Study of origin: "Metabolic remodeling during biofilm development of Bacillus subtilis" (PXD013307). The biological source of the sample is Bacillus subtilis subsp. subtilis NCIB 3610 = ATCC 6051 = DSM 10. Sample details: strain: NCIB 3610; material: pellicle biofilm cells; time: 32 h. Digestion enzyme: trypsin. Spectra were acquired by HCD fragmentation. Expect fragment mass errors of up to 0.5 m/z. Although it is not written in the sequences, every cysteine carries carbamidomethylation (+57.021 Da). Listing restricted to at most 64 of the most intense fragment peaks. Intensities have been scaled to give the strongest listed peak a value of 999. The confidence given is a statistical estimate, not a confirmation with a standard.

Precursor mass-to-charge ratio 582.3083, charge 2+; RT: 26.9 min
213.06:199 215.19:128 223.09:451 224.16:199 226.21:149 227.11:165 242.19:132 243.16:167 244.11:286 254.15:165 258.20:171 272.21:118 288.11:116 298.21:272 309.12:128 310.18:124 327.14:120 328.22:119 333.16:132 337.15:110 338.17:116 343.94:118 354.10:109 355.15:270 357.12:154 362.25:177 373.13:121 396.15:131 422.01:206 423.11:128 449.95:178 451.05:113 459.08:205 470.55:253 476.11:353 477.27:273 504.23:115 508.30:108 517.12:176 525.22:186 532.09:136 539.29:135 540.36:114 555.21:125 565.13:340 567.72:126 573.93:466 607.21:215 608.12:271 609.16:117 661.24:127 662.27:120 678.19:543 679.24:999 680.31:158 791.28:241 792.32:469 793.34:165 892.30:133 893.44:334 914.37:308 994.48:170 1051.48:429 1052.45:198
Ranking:
1) IGTTLAMNSQK (0.99)
Formula: C48H86N14O17S
Monoisotopic mass: 1162.6016 Da
Intensity explained: 24%
Bonds covered: 6 of 10
Taxon: Bacillus subtilis
Precursor neutral mass: 1162.602 Da
Residues whose order the peaks leave open: I1-T3, S9-K11
Fragment annotation: 244.11 = a(3); 254.15 = b(3)-H2O; 272.21 = b(3); 355.15 = b(4)-H2O; 362.25 = y(3); 373.13 = b(4); 396.15 = y(7)++; 459.08 = y(4)-NH3; 476.11 = y(4); 539.29 = b(6)-H2O; 607.21 = y(5); 661.24 = y(6)-NH3; 678.19 = y(6); 791.28 = y(7); 892.30 = y(8)